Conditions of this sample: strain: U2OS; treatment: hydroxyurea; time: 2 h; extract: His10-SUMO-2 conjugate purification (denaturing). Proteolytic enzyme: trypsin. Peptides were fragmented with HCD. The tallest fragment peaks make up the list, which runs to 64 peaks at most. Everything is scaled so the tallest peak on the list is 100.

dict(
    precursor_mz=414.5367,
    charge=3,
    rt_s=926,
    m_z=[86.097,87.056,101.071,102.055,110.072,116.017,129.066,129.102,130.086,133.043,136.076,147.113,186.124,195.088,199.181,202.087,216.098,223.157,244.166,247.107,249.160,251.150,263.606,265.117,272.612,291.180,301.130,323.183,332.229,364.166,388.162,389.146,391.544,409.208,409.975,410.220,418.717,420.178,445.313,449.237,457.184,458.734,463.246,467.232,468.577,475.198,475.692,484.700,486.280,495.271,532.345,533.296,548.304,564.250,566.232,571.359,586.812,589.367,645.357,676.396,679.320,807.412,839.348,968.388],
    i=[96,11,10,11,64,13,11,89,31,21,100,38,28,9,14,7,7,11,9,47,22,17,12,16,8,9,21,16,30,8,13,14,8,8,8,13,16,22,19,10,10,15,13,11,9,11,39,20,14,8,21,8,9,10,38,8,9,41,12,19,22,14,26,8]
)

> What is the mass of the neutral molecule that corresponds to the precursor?
(m/z − 1.00728) × 3 = 1240.588 Da.

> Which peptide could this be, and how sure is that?
QYNC[Carbamidomethyl]SGSLGKK (near certain, 99%)

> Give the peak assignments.
y1 +K at 147.113, y3 +GK at 332.229, y4 +L at 445.313, y4^2+ at 223.157, y5 +S at 532.345, y6 +G at 589.367, y7 +S at 676.396, y8^2+ +C[Carbamidomethyl] at 418.717, y1-18 at 129.102, y1-17 at 130.086, y6-18 at 571.359, b3-18 at 388.162, b3-17 at 389.146, a1 at 101.071, immonium L/I at 86.097, immonium N at 87.056, immonium C(cam) at 133.043, immonium Y at 136.076